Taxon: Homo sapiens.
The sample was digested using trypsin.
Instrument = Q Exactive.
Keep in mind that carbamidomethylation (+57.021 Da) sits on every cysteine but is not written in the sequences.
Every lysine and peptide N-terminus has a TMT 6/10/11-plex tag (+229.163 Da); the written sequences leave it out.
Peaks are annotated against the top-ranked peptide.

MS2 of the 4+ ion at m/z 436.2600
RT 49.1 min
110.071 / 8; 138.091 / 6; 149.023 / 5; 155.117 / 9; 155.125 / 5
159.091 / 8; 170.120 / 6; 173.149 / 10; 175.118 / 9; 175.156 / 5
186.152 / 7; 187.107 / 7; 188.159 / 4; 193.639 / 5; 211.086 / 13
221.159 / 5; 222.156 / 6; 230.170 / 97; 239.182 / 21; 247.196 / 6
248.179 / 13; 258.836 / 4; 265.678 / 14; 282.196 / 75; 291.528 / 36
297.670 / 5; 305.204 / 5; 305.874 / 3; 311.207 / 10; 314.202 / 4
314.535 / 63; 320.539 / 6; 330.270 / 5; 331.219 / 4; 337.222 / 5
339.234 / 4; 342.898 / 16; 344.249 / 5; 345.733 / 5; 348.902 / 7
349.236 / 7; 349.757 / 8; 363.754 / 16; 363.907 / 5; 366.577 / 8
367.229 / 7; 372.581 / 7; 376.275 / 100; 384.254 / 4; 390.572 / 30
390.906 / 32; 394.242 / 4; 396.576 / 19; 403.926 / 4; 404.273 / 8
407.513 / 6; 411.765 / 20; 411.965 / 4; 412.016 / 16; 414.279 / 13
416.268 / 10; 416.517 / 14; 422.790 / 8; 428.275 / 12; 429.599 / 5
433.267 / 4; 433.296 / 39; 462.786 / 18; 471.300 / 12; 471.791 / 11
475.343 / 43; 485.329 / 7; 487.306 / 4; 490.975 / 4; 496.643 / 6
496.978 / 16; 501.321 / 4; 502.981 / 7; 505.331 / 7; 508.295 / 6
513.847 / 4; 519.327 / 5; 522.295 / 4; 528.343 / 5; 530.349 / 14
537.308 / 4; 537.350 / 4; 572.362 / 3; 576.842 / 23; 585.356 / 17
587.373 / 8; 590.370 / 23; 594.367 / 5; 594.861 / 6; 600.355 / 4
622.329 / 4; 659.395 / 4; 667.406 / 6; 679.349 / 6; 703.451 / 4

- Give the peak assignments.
  376.28: y1 +K; 475.34: y2 +V; 590.37: y3 +D; 703.45: y4 +I; 193.64: b1++ +R; 291.53: b3+++ +KE; 572.36: y3-H2O; 363.75: b2-NH3++; 428.28: b3-NH3++; 471.30: b4-H3PO4++; 585.36: b6-H3PO4++; 411.77: parent-H3PO4++++; 230.17: intact tag; 412.02: parent-H3PO4++++ 13C

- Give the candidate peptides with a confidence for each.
  1. RKES[Phospho]IDVK 99%

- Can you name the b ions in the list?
  b1 and b3.